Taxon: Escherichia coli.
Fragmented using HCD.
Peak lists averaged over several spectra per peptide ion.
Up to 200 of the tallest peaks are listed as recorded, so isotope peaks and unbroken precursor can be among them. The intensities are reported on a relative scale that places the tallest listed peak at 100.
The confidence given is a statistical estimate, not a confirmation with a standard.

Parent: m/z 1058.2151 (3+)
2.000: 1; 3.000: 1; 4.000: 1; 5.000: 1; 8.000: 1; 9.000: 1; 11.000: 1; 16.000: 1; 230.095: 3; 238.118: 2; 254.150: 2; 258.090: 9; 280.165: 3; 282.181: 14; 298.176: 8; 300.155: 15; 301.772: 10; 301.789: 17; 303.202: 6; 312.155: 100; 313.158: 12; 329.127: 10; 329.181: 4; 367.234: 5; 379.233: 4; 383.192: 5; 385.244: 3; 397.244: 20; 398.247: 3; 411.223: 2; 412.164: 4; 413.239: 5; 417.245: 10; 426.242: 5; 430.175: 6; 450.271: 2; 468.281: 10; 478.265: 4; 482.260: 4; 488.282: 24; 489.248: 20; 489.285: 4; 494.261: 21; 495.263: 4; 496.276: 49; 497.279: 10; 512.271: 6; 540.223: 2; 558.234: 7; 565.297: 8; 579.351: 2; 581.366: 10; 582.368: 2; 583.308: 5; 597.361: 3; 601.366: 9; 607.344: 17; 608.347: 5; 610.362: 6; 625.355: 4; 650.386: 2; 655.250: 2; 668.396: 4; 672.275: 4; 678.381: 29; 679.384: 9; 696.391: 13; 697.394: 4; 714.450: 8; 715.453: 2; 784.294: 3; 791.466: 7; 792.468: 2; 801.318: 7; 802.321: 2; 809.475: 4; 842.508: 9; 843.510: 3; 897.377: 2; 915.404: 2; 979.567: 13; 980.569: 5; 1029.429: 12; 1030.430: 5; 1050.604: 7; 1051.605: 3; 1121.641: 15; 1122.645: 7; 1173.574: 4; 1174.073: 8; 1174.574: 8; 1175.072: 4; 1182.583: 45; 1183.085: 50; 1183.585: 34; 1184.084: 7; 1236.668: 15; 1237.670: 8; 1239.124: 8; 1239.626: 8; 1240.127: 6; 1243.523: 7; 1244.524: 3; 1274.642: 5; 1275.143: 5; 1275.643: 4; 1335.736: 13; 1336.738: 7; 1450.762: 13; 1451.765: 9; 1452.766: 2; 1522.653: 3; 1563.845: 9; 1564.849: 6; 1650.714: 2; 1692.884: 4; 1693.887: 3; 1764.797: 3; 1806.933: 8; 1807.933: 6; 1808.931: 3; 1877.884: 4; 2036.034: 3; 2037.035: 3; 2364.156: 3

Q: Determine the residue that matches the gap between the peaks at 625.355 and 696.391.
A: Difference 71.036, in line with alanine (A) (residue mass 71.037).

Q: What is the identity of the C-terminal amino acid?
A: K (lysine).

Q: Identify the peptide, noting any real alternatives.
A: SLPVDIALPC[Carbamidomethyl]ATQNELDVDAAHQLIANGVK (prob. 0.99)

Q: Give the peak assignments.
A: int PVD 312.155 | y22^2 13C 1183.085 | int PVDIA 496.276 | y22^2 1182.583 | y22^2 13C2 1183.585 | b7-H2O 678.381 | y5 488.282 | b5-H2O 494.261 | b4 397.244 | b6-H2O 607.344 | y12 1236.668 | y11 1121.641 | int DIA 300.155 | int ALP 282.181 | y14 1450.762 | y9 979.567 | b7 696.391 | y13 1335.736 | int PVD 13C 313.158 | int PVDIA 13C 497.279 | y4 417.245 | int PC[Carbamidomethyl]A 329.127 | int PC[Carbamidomethyl] 258.090 | y15 1563.845 | y6 601.366 | y8 842.508 | y14 13C 1451.765 | b7-H2O 13C 679.384 | y7 714.450 | y12 13C 1237.670 | y22-NH3^2 1174.073 | y23^2 13C 1239.626 | y17 1806.933 | y23^2 1239.124 | y22-NH3^2 13C 1174.574 | b3 298.176 | y13 13C 1336.738 | y11 13C 1122.645 | y10 1050.604 | int PC[Carbamidomethyl]ATQ 558.234 | y22^2 13C3 1184.084 | b8-H2O 791.466 | y23^2 13C2 1240.127 | y15 13C 1564.849 | int PC[Carbamidomethyl]AT 430.175 | y17 13C 1807.933 | b5 512.271 | y3 303.202 | y24^2 13C 1275.143 | int DIAL 413.239 | y9 13C 980.569 | y24^2 1274.642 | b6-H2O 13C 608.347 | b6 625.355 | int PC[Carbamidomethyl]ATQN 672.275 | y5 13C 489.285 | y22-NH3^2 13C2 1175.072 | y16 1692.884 | y24^2 13C2 1275.643 | b5-H2O 13C 495.263 | b4-H2O 379.233 | a7 668.396 | b7 13C 697.394 | b8 809.475 | y22-H2O^2 1173.574 | y16 13C 1693.887 | b3-H2O 280.165 | y19 13C 2037.035 | y10 13C 1051.605 | b4 13C 398.247 | int PC[Carbamidomethyl]-CO 230.095 | y19 2036.034 | y8 13C 843.510 | y22 2364.156 | y17 13C2 1808.931 | a6 597.361 | y14 13C2 1452.766 | y7 13C 715.453 | b8-H2O 13C 792.468

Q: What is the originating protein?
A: NADP-specific glutamate dehydrogenase (gdhA, P00370), residues 312 to 341.